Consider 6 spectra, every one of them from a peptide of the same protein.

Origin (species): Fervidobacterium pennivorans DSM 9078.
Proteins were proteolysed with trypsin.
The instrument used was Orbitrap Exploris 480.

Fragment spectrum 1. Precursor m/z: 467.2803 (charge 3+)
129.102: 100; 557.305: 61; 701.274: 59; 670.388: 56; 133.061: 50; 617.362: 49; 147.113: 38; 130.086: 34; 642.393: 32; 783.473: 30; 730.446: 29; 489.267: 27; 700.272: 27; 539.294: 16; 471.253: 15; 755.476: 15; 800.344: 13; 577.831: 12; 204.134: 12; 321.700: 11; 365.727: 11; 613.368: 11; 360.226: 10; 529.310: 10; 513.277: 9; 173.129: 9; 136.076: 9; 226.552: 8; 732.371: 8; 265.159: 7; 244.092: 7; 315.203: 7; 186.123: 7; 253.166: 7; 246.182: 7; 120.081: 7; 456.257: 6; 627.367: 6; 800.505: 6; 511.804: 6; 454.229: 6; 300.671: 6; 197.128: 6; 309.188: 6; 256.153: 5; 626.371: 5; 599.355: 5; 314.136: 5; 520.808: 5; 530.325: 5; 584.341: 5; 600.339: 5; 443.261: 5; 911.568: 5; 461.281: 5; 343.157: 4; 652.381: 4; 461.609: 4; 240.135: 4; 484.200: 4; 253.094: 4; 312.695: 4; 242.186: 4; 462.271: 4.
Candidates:
* LREGTILKENVK - firm, 99%
Assigned peaks:
129.102,y1-H2O
130.086,y1-NH3
147.113,y1
242.186,internal LK
244.092,internal EN
246.182,y2
253.166,b2-NH3
300.671,y5-NH3++
309.188,y5++
360.226,y3
365.727,y6++
456.257,b4
461.281,precursor-H2O+++
461.609,precursor-NH3+++
471.253,y4-H2O
489.267,y4
511.804,b9-H2O++
520.808,b9++
529.310,a5
539.294,b5-H2O
557.305,b5
577.831,b10++
599.355,y5-H2O
600.339,y5-NH3
617.362,y5
627.367,b11++
642.393,a6
652.381,b6-H2O
670.388,b6
730.446,y6
755.476,a7
783.473,b7
911.568,b8

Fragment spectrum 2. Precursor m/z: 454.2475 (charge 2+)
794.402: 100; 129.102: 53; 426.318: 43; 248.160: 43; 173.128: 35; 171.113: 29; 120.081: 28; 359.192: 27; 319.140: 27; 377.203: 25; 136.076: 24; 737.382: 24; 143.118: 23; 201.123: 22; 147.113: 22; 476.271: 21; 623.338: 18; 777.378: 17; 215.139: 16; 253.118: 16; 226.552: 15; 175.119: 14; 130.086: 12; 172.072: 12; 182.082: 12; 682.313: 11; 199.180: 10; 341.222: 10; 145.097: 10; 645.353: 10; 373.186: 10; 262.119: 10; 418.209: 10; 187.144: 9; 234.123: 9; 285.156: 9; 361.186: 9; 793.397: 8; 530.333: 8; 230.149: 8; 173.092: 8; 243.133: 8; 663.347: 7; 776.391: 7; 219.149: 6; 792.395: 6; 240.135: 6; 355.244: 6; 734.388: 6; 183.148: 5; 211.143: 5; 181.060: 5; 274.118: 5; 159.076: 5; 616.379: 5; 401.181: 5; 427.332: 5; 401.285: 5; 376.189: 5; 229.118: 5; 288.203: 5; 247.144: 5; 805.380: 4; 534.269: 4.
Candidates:
* IGNFVETK - firm, 99%
Assigned peaks:
120.081,Imm-F
129.102,y1-H2O
130.086,y1-NH3
143.118,a2
147.113,y1
171.113,b2
172.072,internal GN
201.123,internal VE-CO
219.149,internal FV-CO
229.118,internal VE
230.149,y2-H2O
234.123,internal NF-CO
247.144,internal FV
248.160,y2
262.119,internal NF
285.156,b3
319.140,internal GNF
359.192,y3-H2O
361.186,internal NFV
376.189,internal FVE
377.203,y3
418.209,internal GNFV
476.271,y4
623.338,y5
737.382,y6
776.391,y7-H2O
777.378,y7-NH3
794.402,y7

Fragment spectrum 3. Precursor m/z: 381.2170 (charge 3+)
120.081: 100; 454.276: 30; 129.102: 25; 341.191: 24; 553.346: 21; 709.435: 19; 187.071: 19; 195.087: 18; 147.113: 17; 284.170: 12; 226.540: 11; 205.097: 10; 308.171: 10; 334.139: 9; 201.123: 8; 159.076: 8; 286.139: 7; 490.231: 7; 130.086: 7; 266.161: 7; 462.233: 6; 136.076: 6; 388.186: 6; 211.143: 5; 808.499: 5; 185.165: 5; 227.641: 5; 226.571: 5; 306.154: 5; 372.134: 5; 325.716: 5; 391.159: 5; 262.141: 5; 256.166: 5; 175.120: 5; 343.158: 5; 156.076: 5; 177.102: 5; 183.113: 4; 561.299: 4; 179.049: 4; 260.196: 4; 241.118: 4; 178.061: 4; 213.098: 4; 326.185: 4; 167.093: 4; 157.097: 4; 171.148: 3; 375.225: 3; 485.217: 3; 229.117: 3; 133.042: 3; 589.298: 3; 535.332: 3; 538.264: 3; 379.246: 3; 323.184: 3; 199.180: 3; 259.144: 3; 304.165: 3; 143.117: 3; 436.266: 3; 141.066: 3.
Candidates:
* FGEVGVVIGHK - firm, 99%
Assigned peaks:
120.081,Imm-F
129.102,y1-H2O
130.086,y1-NH3
147.113,y1
157.097,internal VG
159.076,internal GE-CO
167.093,internal GH-CO
177.102,a2
187.071,internal GE
195.087,internal GH
201.123,internal EV-CO
205.097,b2
227.641,y4++
229.117,internal EV
256.166,internal VGV
266.161,y2-H2O
284.170,y2
286.139,internal GEV
308.171,internal IGH
323.184,y3-H2O
334.139,b3
341.191,y3
343.158,internal GEVG
436.266,y4-H2O
454.276,y4
462.233,a5
490.231,b5
553.346,y5
561.299,a6
589.298,b6
709.435,y7
808.499,y8

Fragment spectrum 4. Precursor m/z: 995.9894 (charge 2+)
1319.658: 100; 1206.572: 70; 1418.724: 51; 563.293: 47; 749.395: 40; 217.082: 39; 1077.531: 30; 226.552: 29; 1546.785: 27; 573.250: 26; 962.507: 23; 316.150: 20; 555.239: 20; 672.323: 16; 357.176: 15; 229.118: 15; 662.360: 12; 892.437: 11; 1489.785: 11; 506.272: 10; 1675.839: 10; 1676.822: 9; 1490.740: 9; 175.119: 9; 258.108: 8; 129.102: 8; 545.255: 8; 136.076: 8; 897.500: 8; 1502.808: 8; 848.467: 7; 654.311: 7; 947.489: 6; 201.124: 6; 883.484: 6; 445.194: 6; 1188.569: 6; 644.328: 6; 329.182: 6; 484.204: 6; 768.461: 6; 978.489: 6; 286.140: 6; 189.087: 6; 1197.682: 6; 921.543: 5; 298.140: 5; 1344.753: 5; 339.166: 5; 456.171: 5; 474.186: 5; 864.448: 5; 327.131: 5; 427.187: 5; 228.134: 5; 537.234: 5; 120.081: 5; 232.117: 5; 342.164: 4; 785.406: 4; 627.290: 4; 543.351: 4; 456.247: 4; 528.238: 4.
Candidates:
* SEVEGAVIEDNVSVGPFSR - firm, 99%
Assigned peaks:
120.081,Imm-F
175.119,y1
189.087,a2
201.124,internal EV-CO
217.082,b2
228.134,internal GAV
229.118,internal EV
258.108,internal EGA
286.140,internal VEG
298.140,b3-H2O
316.150,b3
357.176,internal VEGA
427.187,b4-H2O
445.194,b4
484.204,b5-H2O
506.272,y4
545.255,a6
555.239,b6-H2O
563.293,y5
573.250,b6
644.328,a7
654.311,b7-H2O
662.360,y6
672.323,b7
749.395,y7
785.406,b8
848.467,y8
962.507,y9
1077.531,y10
1188.569,y11-H2O
1206.572,y11
1319.658,y12
1418.724,y13
1546.785,y15
1675.839,y16

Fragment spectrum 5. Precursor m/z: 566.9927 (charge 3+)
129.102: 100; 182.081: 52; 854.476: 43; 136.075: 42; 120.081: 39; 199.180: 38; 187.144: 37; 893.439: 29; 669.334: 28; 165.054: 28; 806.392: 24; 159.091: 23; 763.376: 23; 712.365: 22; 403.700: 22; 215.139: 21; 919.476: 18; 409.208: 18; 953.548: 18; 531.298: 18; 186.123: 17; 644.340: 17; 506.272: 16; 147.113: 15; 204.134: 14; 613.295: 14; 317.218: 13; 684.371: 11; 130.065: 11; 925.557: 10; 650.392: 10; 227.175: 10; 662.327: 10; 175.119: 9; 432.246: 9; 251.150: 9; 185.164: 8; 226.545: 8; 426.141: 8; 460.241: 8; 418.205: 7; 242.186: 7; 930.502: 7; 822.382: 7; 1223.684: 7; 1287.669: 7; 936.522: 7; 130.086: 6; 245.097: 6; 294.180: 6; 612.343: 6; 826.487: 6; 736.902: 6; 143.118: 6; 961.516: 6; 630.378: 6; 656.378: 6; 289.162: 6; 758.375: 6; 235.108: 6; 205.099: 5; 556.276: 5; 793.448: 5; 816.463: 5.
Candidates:
* ILGKPM[Oxidation]INWVVDLGK - firm, 99%
Assigned peaks:
129.102,y1-H2O
130.086,y1-NH3
147.113,y1
159.091,Imm-W
186.123,y2-H2O
199.180,a2
204.134,y2
227.175,b2
317.218,y3
432.246,y4
612.343,y11-CH4SO++
630.378,y6
644.340,y11++
656.378,b6
736.902,y13++
816.463,y7
930.502,y8
1287.669,y11

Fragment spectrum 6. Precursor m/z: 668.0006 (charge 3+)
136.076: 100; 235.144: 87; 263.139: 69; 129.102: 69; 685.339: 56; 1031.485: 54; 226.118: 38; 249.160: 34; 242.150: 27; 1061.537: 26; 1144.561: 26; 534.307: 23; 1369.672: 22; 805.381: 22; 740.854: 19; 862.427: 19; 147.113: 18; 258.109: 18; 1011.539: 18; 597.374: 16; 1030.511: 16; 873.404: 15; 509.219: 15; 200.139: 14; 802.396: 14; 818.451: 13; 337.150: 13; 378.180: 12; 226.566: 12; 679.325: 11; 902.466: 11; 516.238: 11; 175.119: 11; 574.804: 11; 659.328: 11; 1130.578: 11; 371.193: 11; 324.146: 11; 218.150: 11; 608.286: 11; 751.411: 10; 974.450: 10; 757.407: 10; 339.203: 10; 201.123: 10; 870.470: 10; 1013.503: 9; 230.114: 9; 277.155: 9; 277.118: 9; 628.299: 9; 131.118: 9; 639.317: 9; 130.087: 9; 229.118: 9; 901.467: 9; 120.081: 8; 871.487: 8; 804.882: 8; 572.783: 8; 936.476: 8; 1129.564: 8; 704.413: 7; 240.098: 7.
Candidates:
* VYIQEPQLGTGHAVMC[Carbamidomethyl]AK - firm, 99%
Assigned peaks:
129.102,y1-H2O
130.087,y1-NH3
136.076,Imm-Y
147.113,y1
200.139,y2-H2O
201.123,y2-NH3
218.150,y2
226.118,internal PQ
230.114,internal QE-CO
235.144,a2
240.098,internal QE-H2O
242.150,internal IQ
249.160,internal YI-CO
258.109,internal QE
263.139,b2
277.155,internal YI
339.203,internal PQL
371.193,internal IQE
378.180,y3
509.219,y4
516.238,y10++
572.783,y11++
608.286,y5
628.299,y12-NH3++
679.325,y6
685.339,y13++
740.854,y14-H2O++
804.882,y15-H2O++
805.381,y15-NH3++
873.404,y8
974.450,y9
1031.485,y10
1144.561,y11
1369.672,y13
Likely interfering peptide: KIDITADIVEVNGRPC[Carbamidomethyl]AK (3+), giving b7 757.407, y7 802.396, y8 901.467, y9 1030.511

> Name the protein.
Bifunctional protein GlmU (glmU, H9UBV2).

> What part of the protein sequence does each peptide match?
ILGKPMINWVVDLGK (25-39), FGEVGVVIGHK (41-51), VYIQEPQLGTGHAVMCAK (65-82), SEVEGAVIEDNVSVGPFSR (301-319), LREGTILKENVK (320-331), IGNFVETK (332-339).

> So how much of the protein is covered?
Covered residues: 83/452 (18%).